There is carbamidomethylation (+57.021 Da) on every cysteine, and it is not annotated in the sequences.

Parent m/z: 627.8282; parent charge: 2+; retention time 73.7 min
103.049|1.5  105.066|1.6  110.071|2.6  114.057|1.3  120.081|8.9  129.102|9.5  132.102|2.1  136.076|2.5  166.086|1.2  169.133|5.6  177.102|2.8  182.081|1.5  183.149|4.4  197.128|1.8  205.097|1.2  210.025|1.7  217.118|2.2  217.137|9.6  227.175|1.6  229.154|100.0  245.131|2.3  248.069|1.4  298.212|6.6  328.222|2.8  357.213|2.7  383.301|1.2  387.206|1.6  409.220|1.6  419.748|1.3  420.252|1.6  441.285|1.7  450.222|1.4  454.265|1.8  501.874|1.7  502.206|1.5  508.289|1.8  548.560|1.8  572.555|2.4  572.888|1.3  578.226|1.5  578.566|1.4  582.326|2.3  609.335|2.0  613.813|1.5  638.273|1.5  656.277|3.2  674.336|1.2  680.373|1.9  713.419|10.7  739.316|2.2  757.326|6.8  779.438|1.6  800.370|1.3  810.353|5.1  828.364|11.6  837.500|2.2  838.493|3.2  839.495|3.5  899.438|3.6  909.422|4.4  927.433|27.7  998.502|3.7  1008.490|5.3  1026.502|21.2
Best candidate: SCGLTHTAVVPL
Probability correct: 99%
Mass error: -1.6 ppm | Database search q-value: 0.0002 | Protein match: Isoform B of Solute carrier family 25 member 3 (SLC25A3, Q00325-2) | Protein positions: 74-85 | Species: Homo sapiens | Precursor neutral mass: 1253.642 Da | Order taken from the database: S1-C2, G3-H6
Fragment assignments:
- 229.154: y2
- 927.433: b9
- 1026.502: b10
- 828.364: b8
- 757.326: b7
- 169.133: int(VP-CO)
- 1008.490: b10-H2O
- 810.353: b8-H2O
- 909.422: b9-H2O
- 998.502: a10
- 899.438: a9
- 656.277: b6
- 328.222: y3
- 110.071: imm. H
- 739.316: b7-H2O
- 132.102: y1
- 197.128: int(VP)
- 409.220: int(GLTH)
- 638.273: b6-H2O
- 248.069: b2
- 800.370: a8

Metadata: In terms of species, the sample is from Homo sapiens. Experimental condition: material: prefrontal cortex, sarkosyl-insoluble filament extract; clinical group: FTLD-TDP type C; extract: sarkosyl-insoluble, chymotrypsin digest; fraction: 4. The digestion used chymotrypsin. Acquisition details: instrument Q Exactive Plus, fragmentation HCD.